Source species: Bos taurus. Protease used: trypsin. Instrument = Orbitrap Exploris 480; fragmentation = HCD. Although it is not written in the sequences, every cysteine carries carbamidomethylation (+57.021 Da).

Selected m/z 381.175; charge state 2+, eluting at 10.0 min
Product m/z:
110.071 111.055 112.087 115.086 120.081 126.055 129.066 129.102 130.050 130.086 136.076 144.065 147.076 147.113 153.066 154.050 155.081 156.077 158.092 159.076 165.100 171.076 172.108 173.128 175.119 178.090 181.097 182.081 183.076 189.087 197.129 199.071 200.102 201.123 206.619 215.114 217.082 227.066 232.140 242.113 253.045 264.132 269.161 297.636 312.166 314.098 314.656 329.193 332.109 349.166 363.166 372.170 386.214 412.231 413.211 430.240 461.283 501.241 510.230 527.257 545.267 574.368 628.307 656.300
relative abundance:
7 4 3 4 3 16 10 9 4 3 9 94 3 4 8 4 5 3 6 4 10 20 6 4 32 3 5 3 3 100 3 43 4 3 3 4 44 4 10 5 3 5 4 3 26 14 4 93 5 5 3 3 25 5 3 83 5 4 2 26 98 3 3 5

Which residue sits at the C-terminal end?
Arginine (R).

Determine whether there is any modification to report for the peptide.
No, there is none to report.

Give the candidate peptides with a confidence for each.
DTDTPGR [very high]

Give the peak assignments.
y1: 175.119
y2: 232.140
y3: 329.193
y4: 430.240
y5: 545.267
b2: 217.082
b3: 332.109
y1-NH3: 158.092
y2-NH3: 215.114
y3-NH3: 312.166
y4-H2O: 412.231
y4-NH3: 413.211
y4-H2O++: 206.619
y5-H2O: 527.257
y5-H2O++: 264.132
y6-H2O: 628.307
y6-H2O++: 314.656
b2-H2O: 199.071
b3-H2O: 314.098
a2: 189.087
p-H2O++: 372.170
internal-PG: 155.081
Imm-R-NH3: 112.087

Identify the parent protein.
Peripherin-2 (PRPH2, P17810), residues 143 to 149.